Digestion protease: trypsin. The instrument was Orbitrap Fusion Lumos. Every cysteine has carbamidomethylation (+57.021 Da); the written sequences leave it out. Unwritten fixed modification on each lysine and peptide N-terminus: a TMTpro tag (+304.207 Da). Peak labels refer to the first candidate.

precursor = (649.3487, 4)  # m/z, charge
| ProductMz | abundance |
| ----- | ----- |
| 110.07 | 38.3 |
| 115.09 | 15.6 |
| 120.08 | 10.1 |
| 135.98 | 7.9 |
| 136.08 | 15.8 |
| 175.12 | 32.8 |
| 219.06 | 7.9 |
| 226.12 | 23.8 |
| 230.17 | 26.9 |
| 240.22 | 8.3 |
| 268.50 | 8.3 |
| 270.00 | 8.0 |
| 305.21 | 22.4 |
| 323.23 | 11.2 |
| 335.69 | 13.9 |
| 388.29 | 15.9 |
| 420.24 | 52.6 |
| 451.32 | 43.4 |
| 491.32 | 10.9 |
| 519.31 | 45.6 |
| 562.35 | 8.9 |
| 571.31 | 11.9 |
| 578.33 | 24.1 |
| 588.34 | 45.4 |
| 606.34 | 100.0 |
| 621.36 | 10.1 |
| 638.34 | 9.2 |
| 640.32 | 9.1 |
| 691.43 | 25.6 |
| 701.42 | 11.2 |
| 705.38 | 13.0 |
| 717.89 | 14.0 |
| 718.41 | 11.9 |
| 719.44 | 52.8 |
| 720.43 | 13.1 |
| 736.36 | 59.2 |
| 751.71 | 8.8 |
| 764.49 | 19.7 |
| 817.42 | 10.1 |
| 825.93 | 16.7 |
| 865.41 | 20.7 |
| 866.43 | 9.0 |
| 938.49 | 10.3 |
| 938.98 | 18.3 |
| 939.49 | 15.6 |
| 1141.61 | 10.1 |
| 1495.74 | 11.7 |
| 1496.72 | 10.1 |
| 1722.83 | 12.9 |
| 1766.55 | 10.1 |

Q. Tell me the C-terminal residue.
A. R = arginine.

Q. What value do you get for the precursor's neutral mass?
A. The expression (m/z − 1.00728) × 4 evaluates to 2593.366 Da.

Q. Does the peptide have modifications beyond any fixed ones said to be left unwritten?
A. Negative.

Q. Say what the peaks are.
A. 175.12 y1 +R; 736.36 y5; 865.41 y6 +E; 717.89 y8²⁺ +HK; 825.93 y10²⁺ +SE; 938.49 y12²⁺ +PQ; 420.24 b1 +D; 519.31 b2 +V; 606.34 b3 +S; 719.44 b4 +L; 817.42 y10-NH3²⁺; 588.34 b3-H2O; 701.42 b4-H2O; 491.32 a2; 226.12 internal-PQ; 562.35 internal-KE; 110.07 immonium H; 120.08 immonium F; 305.21 whole tag

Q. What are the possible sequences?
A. DVSLPQSEHKEPWFMR
ID confidence: 0.99

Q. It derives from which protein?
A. Ganglioside-induced differentiation-associated protein 1-like 1 (Gdap1l1, Q8VE33), residues 79 to 94.

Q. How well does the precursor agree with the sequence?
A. Theory gives m/z 649.3475; the error is then +1.9 ppm.

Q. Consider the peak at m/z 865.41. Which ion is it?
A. The m/z 865.41 peak is y6, meaning the last 6 residues (EPWFMR), charge 1+.

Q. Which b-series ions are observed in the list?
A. b1, b2, b3 and b4.